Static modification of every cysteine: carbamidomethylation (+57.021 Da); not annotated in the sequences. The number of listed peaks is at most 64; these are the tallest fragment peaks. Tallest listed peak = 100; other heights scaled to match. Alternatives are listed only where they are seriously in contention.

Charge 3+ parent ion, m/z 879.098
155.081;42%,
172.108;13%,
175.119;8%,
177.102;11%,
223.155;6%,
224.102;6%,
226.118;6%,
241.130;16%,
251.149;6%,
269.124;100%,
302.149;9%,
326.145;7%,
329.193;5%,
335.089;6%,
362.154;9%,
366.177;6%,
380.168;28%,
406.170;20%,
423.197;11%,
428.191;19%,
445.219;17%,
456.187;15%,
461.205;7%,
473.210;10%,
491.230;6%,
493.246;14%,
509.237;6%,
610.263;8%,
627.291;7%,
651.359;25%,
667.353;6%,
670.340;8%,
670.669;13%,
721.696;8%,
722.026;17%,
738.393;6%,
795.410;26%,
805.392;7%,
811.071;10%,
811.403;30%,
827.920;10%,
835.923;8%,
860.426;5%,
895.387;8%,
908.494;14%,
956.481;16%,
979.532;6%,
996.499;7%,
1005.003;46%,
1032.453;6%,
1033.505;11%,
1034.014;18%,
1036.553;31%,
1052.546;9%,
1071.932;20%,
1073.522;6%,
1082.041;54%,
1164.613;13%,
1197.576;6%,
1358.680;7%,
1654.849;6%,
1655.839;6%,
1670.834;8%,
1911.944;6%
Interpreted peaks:
mz,ion
175.119,y1
329.193,y3
651.359,y7
738.393,y8
795.410,y9
908.494,y10
979.532,y11
1036.553,y12
1164.613,y13
1358.680,y15
1670.834,y19
835.923,y19++
1911.944,y22
956.481,y22++
1005.003,y23++
1033.505,y24++
1082.041,y25++
811.071,y28+++
302.149,b3
473.210,b5
627.291,b7
1073.522,y25-NH3++
456.187,b5-NH3
610.263,b7-NH3
177.102,a2
445.219,a5
155.081,internal PG
226.118,internal GPA
269.124,internal PGN
326.145,internal GNPG
366.177,internal PGNP
380.168,internal GHQG
423.197,internal PGNPG
509.237,internal PPGSP(ox)G
1034.014,y24++ isotope
Proposed peptide: GFPGNPGPPGSP(ox)GAAGHQGAIGSPGPAGPR
Match confidence: tentative
Next best: GFPGNPGPP(ox)GSPGAAGHQGAIGSPGPAGPR (speculative)
Same sequence; the site is what is uncertain.
Neutral mass: 2634.272 Da

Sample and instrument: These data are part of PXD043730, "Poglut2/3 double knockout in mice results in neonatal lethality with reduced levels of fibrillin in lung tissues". The biological source of the sample is Mus musculus. Digestion enzyme: trypsin. Fragment spectra were generated by HCD and measured on Q Exactive.